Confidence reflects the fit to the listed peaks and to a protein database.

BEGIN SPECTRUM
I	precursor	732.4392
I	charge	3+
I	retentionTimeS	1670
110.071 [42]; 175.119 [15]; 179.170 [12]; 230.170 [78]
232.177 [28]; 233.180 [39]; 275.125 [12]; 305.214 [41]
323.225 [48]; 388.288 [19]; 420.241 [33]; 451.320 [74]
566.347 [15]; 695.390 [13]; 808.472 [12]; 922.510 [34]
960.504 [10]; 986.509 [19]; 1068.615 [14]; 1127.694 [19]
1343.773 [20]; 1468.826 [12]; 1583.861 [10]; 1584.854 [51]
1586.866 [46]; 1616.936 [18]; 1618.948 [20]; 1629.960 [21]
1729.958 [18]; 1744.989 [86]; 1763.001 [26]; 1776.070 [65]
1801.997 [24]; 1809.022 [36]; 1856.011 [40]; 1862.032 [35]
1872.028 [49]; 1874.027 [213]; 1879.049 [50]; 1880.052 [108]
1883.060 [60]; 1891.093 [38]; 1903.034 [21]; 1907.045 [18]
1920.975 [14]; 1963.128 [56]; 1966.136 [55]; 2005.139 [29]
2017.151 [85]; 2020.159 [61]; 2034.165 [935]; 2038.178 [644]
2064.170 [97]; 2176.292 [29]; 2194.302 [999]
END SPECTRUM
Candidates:
1) [TMTpro]-DK[TMTpro]SEK[TMTpro]EDK[TMTpro] - 90%
Modified residues: a TMTpro tag on the N-terminus, a TMTpro tag on K2, a TMTpro tag on K5 and a TMTpro tag on K8; Explained intensity: 9%; Backbone bonds with an ion: 6 of 7; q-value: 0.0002; Species: Rattus norvegicus; Precursor neutral mass: 2194.296 Da; Residues whose order the peaks leave open: S3-E4
Peak identities: [(305.214, "whole tag"), (420.241, "b1"), (451.320, "y1"), (566.347, "y2"), (695.390, "y3"), (1068.615, "b4"), (1127.694, "y4"), (1343.773, "y6"), (1629.960, "b6"), (1744.989, "b7"), (1776.070, "y7")]

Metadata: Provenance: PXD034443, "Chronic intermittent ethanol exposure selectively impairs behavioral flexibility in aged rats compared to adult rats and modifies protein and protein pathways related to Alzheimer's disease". The sample derives from Rattus norvegicus. Conditions of this sample: material: hippocampus; time: aged (70 weeks old at start); tmt mix: ethanol gavage and water gavage rats; fraction: 17. Digestion: trypsin. Instrument = Q Exactive HF.